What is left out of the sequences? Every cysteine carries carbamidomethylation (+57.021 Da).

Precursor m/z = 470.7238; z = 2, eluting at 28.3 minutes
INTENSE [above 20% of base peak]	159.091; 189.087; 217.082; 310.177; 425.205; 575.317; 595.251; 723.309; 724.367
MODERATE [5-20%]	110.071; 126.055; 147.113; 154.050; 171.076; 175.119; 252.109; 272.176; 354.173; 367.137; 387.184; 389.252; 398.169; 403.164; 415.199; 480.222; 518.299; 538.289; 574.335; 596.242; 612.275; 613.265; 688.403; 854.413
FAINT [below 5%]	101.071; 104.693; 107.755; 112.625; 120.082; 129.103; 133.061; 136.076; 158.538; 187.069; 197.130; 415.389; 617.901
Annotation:
y1+ 147.113
y2+ 310.177
y3+ 425.205
y4+ 538.289
y5+ 724.367
b2+ 217.082
b3+ 403.164
y1-H2O+ 129.103
y5-NH3++ 354.173
b5-H2O+ 613.265
a2+ 189.087
internal WID 415.199
immonium Y 136.076
immonium W 159.091
Candidate sequences:
#1 SEWIDYK [95%]
Modifications: none
Intensity explained: 44%
Source protein: Small ribosomal subunit protein bS18 (rpsR, A0A0D8FV83)
Protein positions: 34-40

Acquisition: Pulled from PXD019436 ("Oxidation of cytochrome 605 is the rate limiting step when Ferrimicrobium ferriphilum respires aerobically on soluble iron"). Organism of origin: Ferrimicrobium acidiphilum DSM 19497. Digestion protease: trypsin. Precursors were fragmented using HCD; instrument: Orbitrap Fusion.